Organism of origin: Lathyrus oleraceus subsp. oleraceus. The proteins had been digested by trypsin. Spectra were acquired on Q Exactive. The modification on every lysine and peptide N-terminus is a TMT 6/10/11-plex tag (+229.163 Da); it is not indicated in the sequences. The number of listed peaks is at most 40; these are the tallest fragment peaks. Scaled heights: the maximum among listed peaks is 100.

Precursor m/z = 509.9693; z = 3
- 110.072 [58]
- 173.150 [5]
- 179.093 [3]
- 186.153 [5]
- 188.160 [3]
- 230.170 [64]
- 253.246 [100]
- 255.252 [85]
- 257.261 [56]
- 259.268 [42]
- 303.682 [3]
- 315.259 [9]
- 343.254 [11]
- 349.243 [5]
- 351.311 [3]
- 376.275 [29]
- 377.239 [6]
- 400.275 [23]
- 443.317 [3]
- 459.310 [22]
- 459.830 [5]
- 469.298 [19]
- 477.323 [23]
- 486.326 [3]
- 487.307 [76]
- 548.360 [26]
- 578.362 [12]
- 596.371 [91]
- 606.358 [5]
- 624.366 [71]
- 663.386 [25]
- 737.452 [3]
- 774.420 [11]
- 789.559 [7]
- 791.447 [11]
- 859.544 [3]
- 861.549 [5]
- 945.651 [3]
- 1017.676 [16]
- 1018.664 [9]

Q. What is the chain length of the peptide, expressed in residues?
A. 10 residues in total.

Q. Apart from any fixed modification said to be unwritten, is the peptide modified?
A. Nope.

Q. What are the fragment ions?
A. y1 376.275 | y2 477.323 | y3 548.360 | y4 663.386 | y5 791.447 | b1 343.254 | b2 400.275 | b3 487.307 | b4 624.366 | b5 737.452 | y5-17 774.420 | b3-18 469.298 | b4-18 606.358 | b4-18^2 303.682 | a1 315.259 | a3 459.310 | a4 596.371 | immonium H 110.072 | intact tag 230.170

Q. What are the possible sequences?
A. IGSHIQDATK
Confidence: 99%
Competing matches: -